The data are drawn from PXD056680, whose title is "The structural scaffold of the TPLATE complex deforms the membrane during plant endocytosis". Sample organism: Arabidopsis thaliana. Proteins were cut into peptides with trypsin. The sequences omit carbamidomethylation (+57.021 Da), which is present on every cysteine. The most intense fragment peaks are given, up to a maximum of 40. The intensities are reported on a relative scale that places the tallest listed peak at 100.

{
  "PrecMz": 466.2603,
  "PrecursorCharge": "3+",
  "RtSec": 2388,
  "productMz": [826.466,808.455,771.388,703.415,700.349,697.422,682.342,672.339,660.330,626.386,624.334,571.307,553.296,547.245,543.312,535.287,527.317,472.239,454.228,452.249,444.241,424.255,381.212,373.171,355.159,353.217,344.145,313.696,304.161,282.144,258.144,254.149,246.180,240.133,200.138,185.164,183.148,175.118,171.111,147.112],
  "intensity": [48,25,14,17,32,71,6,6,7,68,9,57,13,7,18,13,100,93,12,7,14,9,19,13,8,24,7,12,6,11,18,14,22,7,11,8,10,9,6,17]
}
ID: KEDVVEAVE[Dehydrated]GIVK (confidence 85%)
PTMs: dehydration on E9; Calculated monoisotopic mass: 1395.7609 Da; Precursor mass error: -1.3 ppm; Share of listed intensity explained: 82%; Order not fixed by the main ion series: K1-E2, E9-I11
Ions assigned:
147.112,y1
171.111,AV internal
240.133,b2-H2O
246.180,y2
258.144,b2
282.144,AVE[Dehydrated] internal
313.696,y6 2+
344.145,EDV internal
355.159,b3-H2O
373.171,b3
381.212,VE[Dehydrated]GI internal
444.241,a4
454.228,b4-H2O
472.239,b4
527.317,y5
543.312,a5
553.296,b5-H2O
571.307,b5
626.386,y6
682.342,b6-H2O
697.422,y7
700.349,b6
771.388,b7
808.455,y8-H2O
826.466,y8